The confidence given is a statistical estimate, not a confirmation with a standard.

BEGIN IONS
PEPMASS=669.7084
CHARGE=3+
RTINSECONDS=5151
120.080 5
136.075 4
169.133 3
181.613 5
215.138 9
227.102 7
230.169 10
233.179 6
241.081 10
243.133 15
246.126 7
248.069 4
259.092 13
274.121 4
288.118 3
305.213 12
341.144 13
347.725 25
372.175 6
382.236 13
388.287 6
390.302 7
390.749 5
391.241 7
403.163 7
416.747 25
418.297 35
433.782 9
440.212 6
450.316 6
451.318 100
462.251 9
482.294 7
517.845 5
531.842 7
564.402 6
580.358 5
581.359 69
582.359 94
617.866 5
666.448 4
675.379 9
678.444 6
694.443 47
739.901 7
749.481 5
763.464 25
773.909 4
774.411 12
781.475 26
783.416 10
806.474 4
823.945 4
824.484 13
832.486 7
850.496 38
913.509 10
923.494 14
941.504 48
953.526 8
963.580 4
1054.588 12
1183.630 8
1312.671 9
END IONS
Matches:
* [TMTpro]-IYLSC[Carbamidomethyl]LEELMK[TMTpro]: 99%
Elemental formula: C78[13C]14H153N15[15N]4O25S2; Error: -2.2 ppm; Intensity explained: 67%; Bonds covered: 10 of 10; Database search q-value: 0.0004; Protein match: Pachytene checkpoint protein 2 homolog (TRIP13, Q15645); Residues: 330-340; Precursor neutral mass: 2006.103 Da
Peaks accounted for: 451.318 (y1); 582.359 (y2); 824.484 (y4); 953.526 (y5); 418.297 (b1); 581.359 (b2); 694.443 (b3); 781.475 (b4); 941.504 (b5); 1054.588 (b6); 1183.630 (b7); 1312.671 (b8); 806.474 (y4-H2O); 763.464 (b4-H2O); 923.494 (b5-H2O); 390.302 (a1); 666.448 (a3); 913.509 (a5); 215.138 (internal LE-CO); 241.081 (internal EE-H2O); 243.133 (internal LE); 246.126 (internal C[Carbamidomethyl]L-CO); 248.069 (internal SC[Carbamidomethyl]); 259.092 (internal EE); 274.121 (internal C[Carbamidomethyl]L); 372.175 (internal LEE); 403.163 (internal C[Carbamidomethyl]LE); 136.075 (Imm-Y); 305.213 (intact tag)

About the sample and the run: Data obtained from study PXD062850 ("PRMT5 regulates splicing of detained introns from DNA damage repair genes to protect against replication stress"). The sample comes from Homo sapiens. Conditions of this sample: material: Merkel cell carcinoma cells. The proteins were cleaved with trypsin. Instrument = Orbitrap Eclipse; fragmentation = HCD.